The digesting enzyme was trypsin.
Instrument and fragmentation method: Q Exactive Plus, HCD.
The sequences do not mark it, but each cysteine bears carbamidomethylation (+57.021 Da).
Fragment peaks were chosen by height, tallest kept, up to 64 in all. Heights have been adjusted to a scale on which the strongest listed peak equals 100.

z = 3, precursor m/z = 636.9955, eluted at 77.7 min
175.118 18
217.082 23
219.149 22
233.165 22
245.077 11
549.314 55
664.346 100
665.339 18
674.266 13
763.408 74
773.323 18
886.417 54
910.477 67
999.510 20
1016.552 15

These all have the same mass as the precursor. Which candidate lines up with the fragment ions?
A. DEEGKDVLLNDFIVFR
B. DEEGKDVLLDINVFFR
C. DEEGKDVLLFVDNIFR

DEEGKDVLLFVDNIFR (C).

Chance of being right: 99%
Assigned peaks: 664.35 [y5] | 763.41 [y6] | 910.48 [y7] | 549.31 [y4] | 886.42 [b8] | 217.08 [a2] | 999.51 [b9] | 773.32 [b7] | 175.12 [y1] | 674.27 [b6] | 245.08 [b2]